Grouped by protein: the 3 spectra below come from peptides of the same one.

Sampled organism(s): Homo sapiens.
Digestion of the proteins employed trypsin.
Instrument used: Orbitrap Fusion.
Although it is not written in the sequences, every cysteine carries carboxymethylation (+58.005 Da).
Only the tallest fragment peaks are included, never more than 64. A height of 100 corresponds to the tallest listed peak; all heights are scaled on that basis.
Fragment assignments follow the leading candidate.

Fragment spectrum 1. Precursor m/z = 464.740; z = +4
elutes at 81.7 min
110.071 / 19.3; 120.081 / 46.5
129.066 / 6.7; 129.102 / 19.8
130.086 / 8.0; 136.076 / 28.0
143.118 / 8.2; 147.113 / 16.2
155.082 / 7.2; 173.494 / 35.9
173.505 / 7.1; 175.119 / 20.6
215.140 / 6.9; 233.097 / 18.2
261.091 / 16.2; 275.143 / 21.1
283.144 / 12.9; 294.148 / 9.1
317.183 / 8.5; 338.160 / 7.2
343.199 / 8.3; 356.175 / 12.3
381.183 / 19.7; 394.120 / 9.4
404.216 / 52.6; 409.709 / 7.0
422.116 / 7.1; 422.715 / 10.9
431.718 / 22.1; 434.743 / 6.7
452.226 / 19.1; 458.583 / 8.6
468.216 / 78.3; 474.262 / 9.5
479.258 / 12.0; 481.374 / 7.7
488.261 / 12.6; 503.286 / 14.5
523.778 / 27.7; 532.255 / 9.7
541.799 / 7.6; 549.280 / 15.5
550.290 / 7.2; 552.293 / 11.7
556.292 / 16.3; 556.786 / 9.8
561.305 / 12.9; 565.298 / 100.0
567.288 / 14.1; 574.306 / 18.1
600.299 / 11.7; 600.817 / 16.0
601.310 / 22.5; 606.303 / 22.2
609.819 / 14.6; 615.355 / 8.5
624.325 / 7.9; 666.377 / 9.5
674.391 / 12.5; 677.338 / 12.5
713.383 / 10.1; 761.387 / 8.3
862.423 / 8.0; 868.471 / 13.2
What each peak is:
b10-H2O²⁺	565.298
y4	468.216
y4-CH4SO	404.216
b9²⁺	523.778
b5-H2O	606.303
b7²⁺	431.718
y5-H2O²⁺	275.143
y1-H2O	129.102
y3	381.183
imm H	110.071
a2	233.097
b10²⁺	574.306
y1	147.113
b2	261.091
b11-H2O²⁺	600.817
y5-H2O	549.280
b11²⁺	609.819
y5-CH4SO	503.286
y5	567.288
b8²⁺	488.261
b8-H2O²⁺	479.258
b7-H2O²⁺	422.715
y2	294.148
y3-CH4SO	317.183
int. TAAV	343.199
b6	761.387
y1-NH3	130.086
b7	862.423
b5	624.325
int. TL	215.140
Best match: CVIHIHTLATAAVSSM[Oxidation]K (high)

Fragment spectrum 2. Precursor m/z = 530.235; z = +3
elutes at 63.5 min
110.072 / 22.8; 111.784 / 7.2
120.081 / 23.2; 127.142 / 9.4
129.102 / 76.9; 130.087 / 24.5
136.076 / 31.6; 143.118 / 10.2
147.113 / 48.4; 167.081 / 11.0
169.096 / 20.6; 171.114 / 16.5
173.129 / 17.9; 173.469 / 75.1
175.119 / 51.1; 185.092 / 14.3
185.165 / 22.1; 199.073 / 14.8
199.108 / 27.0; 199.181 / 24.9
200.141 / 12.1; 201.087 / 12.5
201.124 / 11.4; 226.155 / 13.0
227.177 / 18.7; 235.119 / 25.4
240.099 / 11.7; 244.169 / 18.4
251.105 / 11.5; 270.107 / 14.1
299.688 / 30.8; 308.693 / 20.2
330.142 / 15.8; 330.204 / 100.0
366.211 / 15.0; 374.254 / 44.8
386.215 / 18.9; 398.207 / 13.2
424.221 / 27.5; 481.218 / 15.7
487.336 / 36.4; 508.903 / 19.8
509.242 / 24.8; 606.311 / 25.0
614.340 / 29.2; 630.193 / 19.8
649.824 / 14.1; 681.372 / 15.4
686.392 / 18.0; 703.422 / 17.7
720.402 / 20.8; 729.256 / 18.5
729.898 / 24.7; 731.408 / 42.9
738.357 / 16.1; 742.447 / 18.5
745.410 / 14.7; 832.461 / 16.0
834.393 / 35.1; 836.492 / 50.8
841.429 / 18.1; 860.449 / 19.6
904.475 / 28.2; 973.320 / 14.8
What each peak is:
y1	175.119
y3	374.254
y6	731.408
y4	487.336
y5-H2O²⁺	299.688
y10²⁺	606.311
prec-CH4SO³⁺ M+1	509.242
imm H	110.072
y5²⁺	308.693
b5	630.193
prec-CH4SO³⁺	508.903
y7	860.449
b6	729.256
y4²⁺	244.169
y6²⁺	366.211
b8	973.320
Best match: DDM[Oxidation]HDVEDELAKR (high)

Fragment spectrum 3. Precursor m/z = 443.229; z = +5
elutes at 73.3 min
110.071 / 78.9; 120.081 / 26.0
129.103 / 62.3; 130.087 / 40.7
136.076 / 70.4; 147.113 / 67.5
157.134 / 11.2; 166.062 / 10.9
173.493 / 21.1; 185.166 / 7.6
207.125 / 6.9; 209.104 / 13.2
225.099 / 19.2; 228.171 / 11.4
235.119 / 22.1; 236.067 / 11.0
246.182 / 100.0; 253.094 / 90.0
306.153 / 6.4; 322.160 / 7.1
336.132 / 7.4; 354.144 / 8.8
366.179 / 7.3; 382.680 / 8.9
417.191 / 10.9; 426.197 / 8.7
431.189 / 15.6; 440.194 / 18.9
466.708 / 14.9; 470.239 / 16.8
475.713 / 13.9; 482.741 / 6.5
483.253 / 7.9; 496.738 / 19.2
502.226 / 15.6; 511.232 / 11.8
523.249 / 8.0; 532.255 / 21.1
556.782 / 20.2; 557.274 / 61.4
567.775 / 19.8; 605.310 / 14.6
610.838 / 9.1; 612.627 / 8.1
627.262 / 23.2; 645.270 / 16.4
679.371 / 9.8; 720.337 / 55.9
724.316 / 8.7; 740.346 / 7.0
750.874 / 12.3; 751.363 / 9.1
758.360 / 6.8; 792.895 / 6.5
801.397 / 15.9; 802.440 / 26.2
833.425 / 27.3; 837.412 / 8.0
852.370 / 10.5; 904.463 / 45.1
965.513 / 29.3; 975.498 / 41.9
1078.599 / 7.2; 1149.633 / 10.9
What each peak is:
y2	246.182
int. DH	253.094
imm H	110.071
imm Y	136.076
y1	147.113
y1-H2O	129.103
y1-NH3	130.087
y8	965.513
y7	802.440
imm F	120.081
int. PH	235.119
b10²⁺	532.255
b11²⁺	567.775
b9²⁺	496.738
int. DH-CO	225.099
int. TRPD	470.239
int. HA	209.104
y2-H2O	228.171
y10	1149.633
y12²⁺	679.371
y11²⁺	610.838
int. DHT	354.144
b10-H2O²⁺	523.249
y8²⁺	483.253
int. DHT-H2O	336.132
b3	366.179
y9	1078.599
b7-H2O	740.346
int. PH-CO	207.125
b7	758.360
Best match: IDHTGFSPHAAIYSTRPDVK (high)

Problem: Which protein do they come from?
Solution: Gamma-adducin (ADD3, Q9UEY8).

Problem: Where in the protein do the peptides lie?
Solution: IDHTGFSPHAAIYSTRPDVK (208-227), CVIHIHTLATAAVSSMK (228-244), DDMHDVEDELAKR (633-645).

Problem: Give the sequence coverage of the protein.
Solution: 50 of 706 residues; coverage 7%.